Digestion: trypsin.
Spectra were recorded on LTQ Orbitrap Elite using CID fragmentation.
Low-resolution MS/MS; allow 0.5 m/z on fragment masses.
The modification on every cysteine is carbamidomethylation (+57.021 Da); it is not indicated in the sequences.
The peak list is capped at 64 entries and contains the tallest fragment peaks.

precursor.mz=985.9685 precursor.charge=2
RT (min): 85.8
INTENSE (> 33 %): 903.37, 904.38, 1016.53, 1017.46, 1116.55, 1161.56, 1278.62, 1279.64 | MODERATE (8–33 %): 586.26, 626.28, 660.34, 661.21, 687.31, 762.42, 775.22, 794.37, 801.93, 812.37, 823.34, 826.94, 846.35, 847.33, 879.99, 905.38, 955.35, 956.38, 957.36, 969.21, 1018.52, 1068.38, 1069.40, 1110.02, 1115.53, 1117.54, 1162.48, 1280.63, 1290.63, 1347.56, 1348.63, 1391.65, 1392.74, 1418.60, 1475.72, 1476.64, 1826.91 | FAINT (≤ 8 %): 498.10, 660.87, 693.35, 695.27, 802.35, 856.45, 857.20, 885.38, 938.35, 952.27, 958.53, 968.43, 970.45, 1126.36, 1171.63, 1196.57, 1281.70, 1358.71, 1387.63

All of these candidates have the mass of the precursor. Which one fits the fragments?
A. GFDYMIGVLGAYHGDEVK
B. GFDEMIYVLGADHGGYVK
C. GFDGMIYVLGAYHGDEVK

Final answer: B, GFDEMIYVLGADHGGYVK. b and y ion matches: 2 for A, 14 for B and 2 for C.

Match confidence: 0.99
Peak annotations: 660.34 = y6, 775.22 = y7, 846.35 = y8, 903.37 = y9, 1016.53 = y10, 1115.53 = y11, 1278.62 = y12, 1391.65 = y13, 693.35 = b6, 856.45 = b7, 955.35 = b8, 1068.38 = b9, 1196.57 = b11, 885.38 = y9-H2O, 687.31 = y13-H2O++, 938.35 = b8-NH3